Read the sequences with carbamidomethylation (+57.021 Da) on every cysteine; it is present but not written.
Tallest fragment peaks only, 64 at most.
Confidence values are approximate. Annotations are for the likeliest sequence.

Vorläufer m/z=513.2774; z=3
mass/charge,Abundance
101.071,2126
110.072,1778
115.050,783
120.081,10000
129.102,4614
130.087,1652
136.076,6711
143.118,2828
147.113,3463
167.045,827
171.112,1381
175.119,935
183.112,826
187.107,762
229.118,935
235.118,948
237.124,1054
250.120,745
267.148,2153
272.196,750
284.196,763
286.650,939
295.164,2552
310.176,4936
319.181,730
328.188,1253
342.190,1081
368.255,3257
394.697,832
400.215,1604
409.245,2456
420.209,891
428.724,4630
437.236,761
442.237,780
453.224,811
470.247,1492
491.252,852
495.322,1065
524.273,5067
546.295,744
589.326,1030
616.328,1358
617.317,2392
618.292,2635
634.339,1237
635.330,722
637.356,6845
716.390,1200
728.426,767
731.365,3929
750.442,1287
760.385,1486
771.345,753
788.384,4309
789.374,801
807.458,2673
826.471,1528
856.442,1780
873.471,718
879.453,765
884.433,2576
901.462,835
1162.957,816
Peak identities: 147.113 [y1 +K], 310.176 [y2 +Y], 409.245 [y3 +V], 524.273 [y4 +D], 637.356 [y5 +I], 319.181 [y5++], 750.442 [y6 +L], 807.458 [y7 +G], 115.050 [b2 +GG], 342.190 [b4 +AR], 470.247 [b5 +Q], 617.317 [b6 +F], 731.365 [b7 +N], 788.384 [b8 +G], 394.697 [b8++], 901.462 [b9 +L], 129.102 [y1-H2O], 130.087 [y1-NH3], 453.224 [b5-NH3], 771.345 [b8-NH3], 884.433 [b9-NH3], 442.237 [b9-H2O++], 760.385 [a8], 873.471 [a9], 143.118 [internal-GL-CO], 171.112 [internal-GL], 229.118 [internal-ID], 284.196 [internal-GLI], 328.188 [internal-IDV], 491.252 [internal-IDVY], 101.071 [immonium Q], 120.081 [immonium F], 136.076 [immonium Y]
Proposed peptide: GGARQFNGLIDVYK - firm
PTMs: none | Chemical formula: C69H108N20O20 | Calculated mass: 1536.8049 Da | Error: +3.6 ppm | Intensity explained: 67% | From protein: ADP,ATP carrier protein 2 (PET9, P18239) | Protein positions: 165-178 | Protein's organism: Saccharomyces cerevisiae | Neutral mass: 1536.810 Da | Residues whose order the peaks leave open: A3-R4

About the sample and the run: Sample origin: Saccharomyces cerevisiae. Sample details: material: mitochondria. Cleaved with trypsin. Spectrometer: Orbitrap Exploris 480.